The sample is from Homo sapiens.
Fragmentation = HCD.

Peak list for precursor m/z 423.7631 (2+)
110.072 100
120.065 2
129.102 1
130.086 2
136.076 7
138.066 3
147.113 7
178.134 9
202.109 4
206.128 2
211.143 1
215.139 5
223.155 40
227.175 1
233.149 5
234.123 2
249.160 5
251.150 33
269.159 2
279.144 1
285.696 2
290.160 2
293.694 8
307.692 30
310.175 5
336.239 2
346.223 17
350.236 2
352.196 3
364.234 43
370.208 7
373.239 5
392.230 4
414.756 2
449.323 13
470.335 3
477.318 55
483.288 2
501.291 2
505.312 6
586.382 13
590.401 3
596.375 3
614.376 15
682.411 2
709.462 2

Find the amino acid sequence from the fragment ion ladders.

Charge 2+ and m/z 423.7631 put the neutral mass of the precursor at 845.512 Da.

From the C-terminus, the y series, with water plus one proton (19.018) as its origin:
y1 120.065: +101.047 = T
y2 233.149: +113.084 = L/I
y3 370.208: +137.059 = H
y4 483.288: +113.080 = L/I
y5 596.375: +113.087 = L/I
y6 709.462: +113.087 = L/I
Spacing between the final y ion and MH+: 137.06 = H

The b ladder begins at 1.007 (a proton) and is read from the N-terminus:
b2 251.150: +250.143 = a gap (could be H + L/I, in either order)
b3 364.234: +113.084 = L/I
b4 477.318: +113.084 = L/I
b5 614.376: +137.058 = H
Delta (MH+ - H2O - last b): 214.13 = a gap (could be L/I + T, in either order)

Matched to HILLHLT, 845.512 Da calc. The ladders do not distinguish L from I.

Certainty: 99%
Peak identities:
immonium H	110.072
y1	120.065
y2-H2O	215.139
a2	223.155
internal IL	227.175
y2	233.149
b2	251.150
b5 2+	307.692
a3	336.239
b3-H2O	346.223
y3-H2O	352.196
b3	364.234
y3	370.208
prec-H2O 2+	414.756
a4	449.323
b4	477.318
y4	483.288
a5	586.382
y5	596.375
b5	614.376
y6	709.462